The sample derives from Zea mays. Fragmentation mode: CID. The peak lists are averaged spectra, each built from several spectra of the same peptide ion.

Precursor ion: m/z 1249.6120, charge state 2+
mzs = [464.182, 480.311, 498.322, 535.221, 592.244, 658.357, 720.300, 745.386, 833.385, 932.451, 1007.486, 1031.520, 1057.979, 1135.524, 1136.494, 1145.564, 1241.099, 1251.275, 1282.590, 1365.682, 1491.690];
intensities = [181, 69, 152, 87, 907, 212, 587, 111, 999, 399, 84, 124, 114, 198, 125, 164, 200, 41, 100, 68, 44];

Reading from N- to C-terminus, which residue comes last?
Arginine (R)

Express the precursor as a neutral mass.
Using (m/z − 1.00728) × 2, the mass is 2497.209 Da.

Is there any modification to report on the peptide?
Yes, report carbamidomethylation on C6 and carbamidomethylation on C20.

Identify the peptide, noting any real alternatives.
  LLGTLC(cam)SFDQFANVVLQGAC(cam)ER (confidence 0.99)

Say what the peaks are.
y3 (464.182); b5-18 (480.311); b5 (498.322); y4 (535.221); y5 (592.244); b6 (658.357); y6 (720.300); b7 (745.386); y7 (833.385); y8 (932.451); b9 (1007.486); y9 (1031.520); b10 (1135.524); y20^2+ (1136.494); y10 (1145.564); parent-17^2+ (1241.099); b11 (1282.590); y13 (1491.690)

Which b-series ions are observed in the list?
b5, b6, b7, b9, b10 and b11.

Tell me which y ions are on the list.
y3, y4, y5, y6, y7, y8, y9, y10, y13 and y20.

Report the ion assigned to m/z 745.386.
The identity of the m/z 745.386 peak is b7: the first 7 residues (LLGTLCS), charge 1+.